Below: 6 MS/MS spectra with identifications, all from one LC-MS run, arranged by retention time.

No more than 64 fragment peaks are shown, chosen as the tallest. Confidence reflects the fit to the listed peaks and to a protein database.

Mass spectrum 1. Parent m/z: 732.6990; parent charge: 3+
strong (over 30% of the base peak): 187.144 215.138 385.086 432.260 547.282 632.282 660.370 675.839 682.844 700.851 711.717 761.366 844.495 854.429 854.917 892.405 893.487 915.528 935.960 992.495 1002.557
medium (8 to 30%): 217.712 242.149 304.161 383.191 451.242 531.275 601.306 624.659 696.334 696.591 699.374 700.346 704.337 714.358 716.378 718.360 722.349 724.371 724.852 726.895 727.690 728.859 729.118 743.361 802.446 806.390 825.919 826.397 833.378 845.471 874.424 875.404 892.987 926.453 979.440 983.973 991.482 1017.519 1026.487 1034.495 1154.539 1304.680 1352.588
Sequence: KTSDVETMSSQSALALDERK
Conf.: 99%
Modified residues: none | Calculated mass: 2195.0740 Da | Backbone bonds with an ion: 12 of 19 | Species: Mus musculus
Assignments:
ion	m/z
y(3)	432.26
y(4)	547.28
y(5)	660.37
y(7)	844.50
y(8)	915.53
y(9)	1002.56
y(12)	1304.68
y(13)++	718.36
y(18)++	983.97
y(19)++	1034.50
b(5)	531.28
b(7)	761.37
b(8)	892.41
b(9)	979.44
b(13)	1352.59
y(16)-NH3++	874.42
b(7)-H2O	743.36
b(12)-H2O++	632.28

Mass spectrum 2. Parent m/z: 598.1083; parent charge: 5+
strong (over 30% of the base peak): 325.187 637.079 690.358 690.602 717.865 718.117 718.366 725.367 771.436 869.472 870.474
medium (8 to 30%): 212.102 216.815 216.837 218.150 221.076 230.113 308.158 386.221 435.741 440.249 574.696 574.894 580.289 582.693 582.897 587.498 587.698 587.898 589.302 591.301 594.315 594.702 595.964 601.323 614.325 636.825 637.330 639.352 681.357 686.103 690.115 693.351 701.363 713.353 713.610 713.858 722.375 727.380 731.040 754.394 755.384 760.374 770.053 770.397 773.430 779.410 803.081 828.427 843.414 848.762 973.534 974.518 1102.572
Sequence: TQNVHVEIEQRWHQVETTPLREEK
Conf.: 90%
Modified residues: none | Calculated mass: 2985.5057 Da | Backbone bonds with an ion: 8 of 23
Assignments:
ion	m/z
y(6)	771.44
y(6)++	386.22
y(8)	973.53
y(9)	1102.57
y(10)++	601.32
y(18)+++	770.05
y(19)+++	803.08
y(20)+++	848.76
b(2)	230.11
b(5)	580.29
b(14)+++	595.96
y(12)-NH3++	725.37
b(2)-H2O	212.10
parent-NH3^5	594.70

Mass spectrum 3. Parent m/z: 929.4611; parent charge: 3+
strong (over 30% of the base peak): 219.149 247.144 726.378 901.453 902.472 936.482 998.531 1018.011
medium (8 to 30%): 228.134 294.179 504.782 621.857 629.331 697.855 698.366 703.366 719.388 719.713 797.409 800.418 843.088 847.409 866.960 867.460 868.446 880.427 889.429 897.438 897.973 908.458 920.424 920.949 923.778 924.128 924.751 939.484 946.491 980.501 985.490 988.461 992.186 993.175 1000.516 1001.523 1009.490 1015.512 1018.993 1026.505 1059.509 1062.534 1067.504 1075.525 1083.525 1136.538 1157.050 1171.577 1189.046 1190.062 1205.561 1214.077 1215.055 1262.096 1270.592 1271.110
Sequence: FVINYDYPNSSEDYIHRIGRTAR
Conf.: 90%
Modified residues: none | Calculated mass: 2785.3572 Da | Backbone bonds with an ion: 8 of 22 | Species: Mus musculus
Assignments:
ion	m/z
y(10)++	621.86
y(16)++	936.48
y(17)++	1018.01
y(18)++	1075.53
y(19)++	1157.05
y(20)++	1214.08
y(21)+++	847.41
b(2)	247.14
b(21)++	1271.11
y(17)-NH3++	1009.49
y(20)-NH3++	1205.56
b(21)-H2O++	1262.10
a(2)	219.15
parent-NH3+++	923.78

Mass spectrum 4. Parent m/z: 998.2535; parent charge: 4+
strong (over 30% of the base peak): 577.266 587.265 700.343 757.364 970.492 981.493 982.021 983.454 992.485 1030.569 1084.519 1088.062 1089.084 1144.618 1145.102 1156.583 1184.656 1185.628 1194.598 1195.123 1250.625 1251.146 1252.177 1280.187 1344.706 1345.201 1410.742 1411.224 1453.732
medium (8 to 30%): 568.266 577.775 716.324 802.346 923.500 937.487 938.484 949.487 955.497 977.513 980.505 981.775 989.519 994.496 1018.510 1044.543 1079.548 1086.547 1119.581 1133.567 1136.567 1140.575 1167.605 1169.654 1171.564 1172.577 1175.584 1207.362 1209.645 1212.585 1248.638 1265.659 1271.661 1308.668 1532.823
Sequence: M(ox)RGPELGPETSMEGDVLDTLEALGYKGPLLEEQALSK
Conf.: 90%
Modified residues: oxidation on M1 | Calculated mass: 3988.9650 Da | Backbone bonds with an ion: 15 of 36 | Species: Mus musculus
Assignments:
ion	m/z
y(9)	1030.57
y(11)	1184.66
y(14)	1532.82
y(17)++	923.50
y(20)++	1088.06
y(21)++	1144.62
y(24)++	1280.19
y(25)++	1344.71
y(27)++	1453.73
b(5)	587.27
b(6)	700.34
b(7)	757.36
b(9)	983.45
b(10)	1084.52
b(11)	1171.56
b(13)++	716.32
b(15)++	802.35
y(11)-NH3	1167.61
y(20)-NH3++	1079.55
y(22)-NH3++	1185.63
y(24)-NH3++	1271.66
b(11)-H2O++	577.27
b(11) iso1	1172.58
y(25)++ iso1	1345.20

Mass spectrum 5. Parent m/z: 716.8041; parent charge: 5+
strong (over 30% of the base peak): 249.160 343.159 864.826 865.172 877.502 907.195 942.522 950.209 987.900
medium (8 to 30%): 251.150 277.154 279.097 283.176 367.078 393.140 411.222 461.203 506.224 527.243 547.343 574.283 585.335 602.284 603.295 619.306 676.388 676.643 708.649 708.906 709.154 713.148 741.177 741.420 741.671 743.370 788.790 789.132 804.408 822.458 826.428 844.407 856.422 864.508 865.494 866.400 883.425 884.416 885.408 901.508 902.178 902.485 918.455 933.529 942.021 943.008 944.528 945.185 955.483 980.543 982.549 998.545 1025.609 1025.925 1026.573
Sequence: LYDNLLEQNLIRVIEPFSRVQIEHISSLIK
Conf.: 90%
Modified residues: none | Calculated mass: 3578.9825 Da | Backbone bonds with an ion: 10 of 29 | Species: Mus musculus
Assignments:
ion	m/z
y(5)	547.34
y(15)++	877.50
y(15)+++	585.34
y(16)++	942.02
y(20)+++	788.79
y(22)+++	864.51
y(23)+++	907.20
y(24)+++	950.21
y(25)+++	987.90
y(26)+++	1025.61
b(2)	277.15
b(4)	506.22
b(5)	619.31
b(5)-NH3	602.28
b(7)-NH3	844.41
a(2)	249.16
HI internal	251.15
YD internal	279.10
DNL internal	343.16
YDN internal	393.14
EPFS internal	461.20
y(16)++ iso1	942.52

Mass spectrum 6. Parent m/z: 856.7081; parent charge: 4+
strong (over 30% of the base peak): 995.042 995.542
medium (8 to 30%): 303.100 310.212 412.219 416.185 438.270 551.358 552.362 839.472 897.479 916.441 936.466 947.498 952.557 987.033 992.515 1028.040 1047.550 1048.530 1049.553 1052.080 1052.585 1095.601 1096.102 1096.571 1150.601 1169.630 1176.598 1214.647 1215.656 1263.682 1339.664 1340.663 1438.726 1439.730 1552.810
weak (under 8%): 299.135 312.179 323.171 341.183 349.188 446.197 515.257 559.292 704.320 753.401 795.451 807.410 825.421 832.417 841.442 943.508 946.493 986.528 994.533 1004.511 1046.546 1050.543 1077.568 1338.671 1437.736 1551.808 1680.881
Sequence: VGAERNVLIFDLGGGTFDVSILTIEDGIFEVK
Conf.: 90%
Modified residues: none | Calculated mass: 3422.7973 Da | Backbone bonds with an ion: 7 of 31 | Species: Mus musculus
Assignments:
ion	m/z
y(8)	936.47
y(9)	1049.55
y(10)	1150.60
y(11)	1263.68
b(8)	839.47
b(9)	952.56
b(11)	1214.65
y(21)-H2O++	1096.57
b(11) iso1	1215.66

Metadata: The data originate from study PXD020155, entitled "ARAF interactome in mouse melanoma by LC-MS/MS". Origin (species): Mus musculus. The study asks which proteins bind ARAF in NRAS-mutated mouse melanoma cells. Endogenous ARAF was immunoprecipitated from ARAF-only cells (BRAF and CRAF double knockout, 5 replicates) and from control cells with shRNA knockdown of ARAF (4 replicates). The immune complexes were compared by label-free quantitative LC-MS/MS. Sample conditions: strain: NRAS-mutated mouse melanoma cells; material: cultured melanoma cells; medium: HAM F-12 with 10% fetal bovine serum; extract: anti-ARAF immunoprecipitation, on-bead tryptic digest. The proteins had been digested by trypsin. MS2 spectra: HCD, acquired on Q Exactive HF-X.